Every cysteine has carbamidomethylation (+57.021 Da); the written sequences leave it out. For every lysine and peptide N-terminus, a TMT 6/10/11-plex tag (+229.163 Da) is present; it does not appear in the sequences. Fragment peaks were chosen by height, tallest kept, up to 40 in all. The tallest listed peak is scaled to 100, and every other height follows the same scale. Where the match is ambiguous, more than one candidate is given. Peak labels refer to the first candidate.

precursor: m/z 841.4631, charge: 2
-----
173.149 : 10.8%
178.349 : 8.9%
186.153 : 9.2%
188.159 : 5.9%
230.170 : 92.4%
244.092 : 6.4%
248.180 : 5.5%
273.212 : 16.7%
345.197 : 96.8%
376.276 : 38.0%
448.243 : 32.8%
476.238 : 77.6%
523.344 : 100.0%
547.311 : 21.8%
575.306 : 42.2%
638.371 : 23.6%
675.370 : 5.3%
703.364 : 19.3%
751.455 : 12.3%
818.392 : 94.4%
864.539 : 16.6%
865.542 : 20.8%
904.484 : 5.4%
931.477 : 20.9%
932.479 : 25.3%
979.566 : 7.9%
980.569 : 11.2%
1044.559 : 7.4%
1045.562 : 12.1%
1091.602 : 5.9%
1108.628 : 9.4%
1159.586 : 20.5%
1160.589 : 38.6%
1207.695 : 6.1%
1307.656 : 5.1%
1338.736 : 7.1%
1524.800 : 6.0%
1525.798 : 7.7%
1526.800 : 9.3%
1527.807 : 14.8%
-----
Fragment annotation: y1 (376.28), y2 (523.34), y3 (638.37), y4 (751.46), y5 (864.54), y6 (979.57), b1 (345.20), b2 (476.24), b3 (575.31), b4 (703.36), b5 (818.39), b6 (931.48), b7 (1044.56), b8 (1159.59), a2 (448.24), a3 (547.31), a4 (675.37), internal QD (244.09), tag ion (230.17)
What it could be:
1. DMVQDLLDFK (near certain, 99%)
Calculated mass: 1680.9162 Da; Mass error: -2.7 ppm; Share of listed intensity explained: 75%; Neutral mass: 1680.912 Da

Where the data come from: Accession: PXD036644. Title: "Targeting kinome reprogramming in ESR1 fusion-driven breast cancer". The study's record names Homo sapiens and Mus musculus. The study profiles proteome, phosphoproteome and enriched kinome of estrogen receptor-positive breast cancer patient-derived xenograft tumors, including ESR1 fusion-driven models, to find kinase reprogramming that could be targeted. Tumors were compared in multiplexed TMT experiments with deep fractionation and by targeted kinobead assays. Sample conditions: material: patient-derived xenograft tumor; clinical group: ER-positive breast cancer; fraction: 05. Digested with trypsin. MS instrument: LTQ Orbitrap | fragmentation: HCD.